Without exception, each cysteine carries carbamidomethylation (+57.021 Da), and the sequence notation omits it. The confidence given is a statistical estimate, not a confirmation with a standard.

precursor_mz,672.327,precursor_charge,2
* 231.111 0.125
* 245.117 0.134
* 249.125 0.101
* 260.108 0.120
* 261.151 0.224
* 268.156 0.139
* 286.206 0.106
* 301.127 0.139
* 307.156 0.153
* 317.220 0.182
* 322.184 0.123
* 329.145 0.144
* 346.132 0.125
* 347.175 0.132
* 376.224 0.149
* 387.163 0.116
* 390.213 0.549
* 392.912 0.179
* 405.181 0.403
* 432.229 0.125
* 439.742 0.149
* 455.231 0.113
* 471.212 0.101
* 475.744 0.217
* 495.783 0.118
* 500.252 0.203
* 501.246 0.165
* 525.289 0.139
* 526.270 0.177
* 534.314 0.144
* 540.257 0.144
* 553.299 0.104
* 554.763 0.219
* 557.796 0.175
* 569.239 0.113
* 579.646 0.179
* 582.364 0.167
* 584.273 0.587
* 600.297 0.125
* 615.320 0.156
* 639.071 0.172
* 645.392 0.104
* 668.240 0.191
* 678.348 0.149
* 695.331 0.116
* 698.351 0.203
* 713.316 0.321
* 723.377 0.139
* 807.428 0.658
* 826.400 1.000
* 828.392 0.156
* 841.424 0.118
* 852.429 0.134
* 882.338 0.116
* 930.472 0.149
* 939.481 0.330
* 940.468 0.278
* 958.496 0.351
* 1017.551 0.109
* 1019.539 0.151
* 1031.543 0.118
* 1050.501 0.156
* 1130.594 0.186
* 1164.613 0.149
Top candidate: EFQLLEFMMR
Match confidence: fairly confident, 90%
Other candidates: -
Molecular formula: C61H94N14O16S2 | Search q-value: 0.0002 | Source protein: Two-component response regulator (CCNA_02845, A0A0H3CD88) | Taxon: Caulobacter vibrioides | Observed mass: 1342.639 Da | Stretches of unproven order: E1-Q3, F7-R10
Peaks accounted for: y(6) 826.400, y(4) 584.273, b(3) 405.181, y(7) 939.481, y(5) 713.316, b(4)-H2O 500.252, a(2) 249.125

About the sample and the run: Sample organism: Caulobacter vibrioides NA1000. Experimental condition: strain: NA1000; material: whole cells. Protein digestion was performed with trypsin. Instrument: timsTOF Pro.